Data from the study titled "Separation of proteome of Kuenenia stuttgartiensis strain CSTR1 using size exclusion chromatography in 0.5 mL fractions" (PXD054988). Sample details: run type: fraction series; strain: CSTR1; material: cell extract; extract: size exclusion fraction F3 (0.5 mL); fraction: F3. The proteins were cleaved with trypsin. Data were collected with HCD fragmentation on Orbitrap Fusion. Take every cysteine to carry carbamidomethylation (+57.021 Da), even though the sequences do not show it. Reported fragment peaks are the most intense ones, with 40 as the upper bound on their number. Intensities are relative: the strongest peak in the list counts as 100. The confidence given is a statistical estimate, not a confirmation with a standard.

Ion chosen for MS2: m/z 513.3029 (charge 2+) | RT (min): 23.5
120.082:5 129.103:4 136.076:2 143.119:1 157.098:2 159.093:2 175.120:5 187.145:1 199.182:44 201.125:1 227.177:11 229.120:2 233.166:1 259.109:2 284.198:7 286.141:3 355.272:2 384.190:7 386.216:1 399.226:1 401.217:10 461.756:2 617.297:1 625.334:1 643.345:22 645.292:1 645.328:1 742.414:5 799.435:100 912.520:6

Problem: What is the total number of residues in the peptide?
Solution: 9 residues in total.

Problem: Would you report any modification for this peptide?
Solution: None.

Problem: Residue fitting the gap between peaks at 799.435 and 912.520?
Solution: The residue mass of leucine or isoleucine (L/I) is 113.084, which matches the gap of 113.085.

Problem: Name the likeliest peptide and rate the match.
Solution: {"LIGVEIPER": "99%"}

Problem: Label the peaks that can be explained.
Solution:
799.435: y7+
199.182: a2+
643.345: y5+
227.177: b2+
401.217: y3+
384.190: y3-NH3+
284.198: b3+
912.520: y8+
175.120: y1+
742.414: y6+
129.103: internal GV-CO
286.141: internal GVE
157.098: internal GV
229.120: internal VE
399.226: internal IGVE
625.334: y5-H2O+
201.125: internal VE-CO

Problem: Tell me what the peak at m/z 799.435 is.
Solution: m/z 799.435 is y7+: the last 7 residues (GVEIPER), charge 1+.

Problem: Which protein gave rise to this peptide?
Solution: NADH-quinone oxidoreductase subunit D (nuoD, Q1PWG8, Kuenenia stuttgartiensis), residues 91 to 99.